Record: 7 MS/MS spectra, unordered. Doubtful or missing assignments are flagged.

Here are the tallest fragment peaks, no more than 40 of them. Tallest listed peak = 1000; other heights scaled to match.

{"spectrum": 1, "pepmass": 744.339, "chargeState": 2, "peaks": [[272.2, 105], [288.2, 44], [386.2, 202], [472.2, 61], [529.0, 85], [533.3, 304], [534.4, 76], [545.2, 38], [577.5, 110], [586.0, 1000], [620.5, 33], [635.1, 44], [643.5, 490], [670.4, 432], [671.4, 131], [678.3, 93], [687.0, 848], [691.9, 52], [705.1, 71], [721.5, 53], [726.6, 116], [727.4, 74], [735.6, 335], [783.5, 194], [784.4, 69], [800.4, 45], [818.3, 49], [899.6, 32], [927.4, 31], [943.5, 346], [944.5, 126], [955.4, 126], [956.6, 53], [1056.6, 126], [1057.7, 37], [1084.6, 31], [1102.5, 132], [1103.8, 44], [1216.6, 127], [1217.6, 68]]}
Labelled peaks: no ion series assigned
Possible identities: none found
Measured neutral mass: 1486.663 Da

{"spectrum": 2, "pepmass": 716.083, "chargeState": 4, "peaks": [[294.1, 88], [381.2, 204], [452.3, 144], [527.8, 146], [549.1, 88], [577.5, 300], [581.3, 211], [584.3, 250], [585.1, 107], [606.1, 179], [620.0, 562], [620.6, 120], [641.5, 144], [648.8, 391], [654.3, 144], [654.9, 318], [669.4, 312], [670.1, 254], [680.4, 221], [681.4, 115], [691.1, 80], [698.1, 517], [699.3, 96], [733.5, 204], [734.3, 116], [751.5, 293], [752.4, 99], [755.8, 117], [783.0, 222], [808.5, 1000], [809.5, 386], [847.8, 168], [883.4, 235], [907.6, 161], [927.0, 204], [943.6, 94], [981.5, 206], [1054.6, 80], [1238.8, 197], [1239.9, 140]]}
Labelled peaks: no ion series assigned
Possible identities: unassigned
Measured neutral mass: 2860.303 Da

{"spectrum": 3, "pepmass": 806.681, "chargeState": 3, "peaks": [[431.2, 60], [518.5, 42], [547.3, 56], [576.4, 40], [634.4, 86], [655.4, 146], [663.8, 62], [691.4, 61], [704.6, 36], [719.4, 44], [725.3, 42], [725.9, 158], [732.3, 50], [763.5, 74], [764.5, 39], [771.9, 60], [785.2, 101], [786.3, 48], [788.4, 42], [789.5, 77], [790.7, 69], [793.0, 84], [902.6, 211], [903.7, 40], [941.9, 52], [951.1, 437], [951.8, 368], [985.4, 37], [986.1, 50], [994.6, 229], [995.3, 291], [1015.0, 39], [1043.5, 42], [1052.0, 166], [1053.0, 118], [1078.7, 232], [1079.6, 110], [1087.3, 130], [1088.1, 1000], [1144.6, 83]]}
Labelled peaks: no ion series assigned
Possible identities: no confident match
Measured neutral mass: 2417.021 Da

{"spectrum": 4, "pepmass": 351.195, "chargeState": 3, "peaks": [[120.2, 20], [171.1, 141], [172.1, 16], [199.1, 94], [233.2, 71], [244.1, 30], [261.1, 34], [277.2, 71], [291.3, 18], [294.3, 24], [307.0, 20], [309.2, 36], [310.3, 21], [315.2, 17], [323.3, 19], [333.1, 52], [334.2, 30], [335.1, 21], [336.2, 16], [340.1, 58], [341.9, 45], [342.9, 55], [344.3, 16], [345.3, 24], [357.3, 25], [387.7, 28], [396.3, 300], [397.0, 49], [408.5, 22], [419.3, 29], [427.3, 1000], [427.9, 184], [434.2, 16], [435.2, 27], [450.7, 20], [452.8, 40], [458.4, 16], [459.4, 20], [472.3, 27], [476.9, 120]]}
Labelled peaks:
m/z 476.9: y7^2
m/z 396.3: b6^2
m/z 427.9: y7-H3PO4^2
Possible identities:
- VQQRVT(ph)IK [95%]
Modifications: phosphorylation on T6; Cleavages seen: 2 of 7; Measured neutral mass: 1050.563 Da

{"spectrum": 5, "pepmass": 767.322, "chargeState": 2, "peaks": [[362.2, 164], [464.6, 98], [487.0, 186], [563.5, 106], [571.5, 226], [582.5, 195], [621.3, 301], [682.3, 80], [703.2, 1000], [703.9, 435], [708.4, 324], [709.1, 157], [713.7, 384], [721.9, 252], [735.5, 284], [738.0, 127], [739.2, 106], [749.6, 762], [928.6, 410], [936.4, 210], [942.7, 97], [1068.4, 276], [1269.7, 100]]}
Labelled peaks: no ion series assigned
Possible identities: no reliable match
Measured neutral mass: 1532.629 Da

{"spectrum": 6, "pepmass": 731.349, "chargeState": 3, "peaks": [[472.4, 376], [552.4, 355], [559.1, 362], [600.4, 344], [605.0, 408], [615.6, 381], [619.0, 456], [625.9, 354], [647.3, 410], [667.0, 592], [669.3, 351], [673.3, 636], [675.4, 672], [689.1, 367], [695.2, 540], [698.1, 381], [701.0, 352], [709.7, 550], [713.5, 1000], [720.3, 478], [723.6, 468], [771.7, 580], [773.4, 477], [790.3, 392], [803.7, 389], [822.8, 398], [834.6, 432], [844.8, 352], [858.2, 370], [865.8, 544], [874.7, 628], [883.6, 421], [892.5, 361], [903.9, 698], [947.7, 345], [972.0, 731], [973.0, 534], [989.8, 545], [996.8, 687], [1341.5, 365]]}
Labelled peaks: no ion series assigned
Possible identities: unassigned
Measured neutral mass: 2191.025 Da

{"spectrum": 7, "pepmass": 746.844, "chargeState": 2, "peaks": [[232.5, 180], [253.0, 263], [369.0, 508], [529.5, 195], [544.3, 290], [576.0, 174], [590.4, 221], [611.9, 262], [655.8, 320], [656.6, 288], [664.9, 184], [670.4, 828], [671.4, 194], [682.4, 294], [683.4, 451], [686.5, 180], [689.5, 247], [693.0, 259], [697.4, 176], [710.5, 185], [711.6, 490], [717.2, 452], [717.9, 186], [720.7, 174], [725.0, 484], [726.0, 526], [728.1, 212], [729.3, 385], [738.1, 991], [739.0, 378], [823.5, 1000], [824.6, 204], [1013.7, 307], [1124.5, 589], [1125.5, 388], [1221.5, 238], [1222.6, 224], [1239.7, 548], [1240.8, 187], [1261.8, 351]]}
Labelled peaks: no ion series assigned
Possible identities: unidentified
Measured neutral mass: 1491.673 Da

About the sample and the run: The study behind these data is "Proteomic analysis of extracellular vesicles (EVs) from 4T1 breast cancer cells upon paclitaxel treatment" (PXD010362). The sample was prepared from Mus musculus. The study asks how chemotherapy changes the protein cargo of extracellular vesicles released by mouse 4T1 breast cancer cells. Cells were treated for 72 h with paclitaxel or its vehicle, cremophor, and EVs were isolated by ultracentrifugation for proteomics. Two acquisition batches each hold paired paclitaxel and vehicle samples. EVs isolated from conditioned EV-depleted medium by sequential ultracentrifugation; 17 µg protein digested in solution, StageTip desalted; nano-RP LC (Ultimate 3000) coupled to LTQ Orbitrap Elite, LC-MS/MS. Measured on LTQ Orbitrap Elite. Fragment masses are of low resolution, good to about 0.5 m/z.